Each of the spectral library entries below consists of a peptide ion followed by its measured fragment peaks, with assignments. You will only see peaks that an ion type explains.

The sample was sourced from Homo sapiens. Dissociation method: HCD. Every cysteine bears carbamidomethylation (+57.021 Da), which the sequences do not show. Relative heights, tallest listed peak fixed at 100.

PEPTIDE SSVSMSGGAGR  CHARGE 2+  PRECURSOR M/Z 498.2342
<peaks>
104.054;5 imm M
129.067;5 int. GA
147.077;10 a2
157.062;5 b2-H2O
158.093;3 y1-NH3
159.114;8 int. SV-CO
175.072;16 b2
175.120;8 y1
187.109;9 int. SV
191.086;3 int. SM-CO
219.081;3 int. SM
256.131;22 b3-H2O
274.141;5 b3
343.162;9 b4-H2O
360.201;4 y4
361.174;6 b4
417.223;21 y5
504.255;55 y6
635.296;31 y7
704.318;6 y8-H2O
722.328;100 y8
821.398;15 y9
</peaks>
ID confidence: 0.99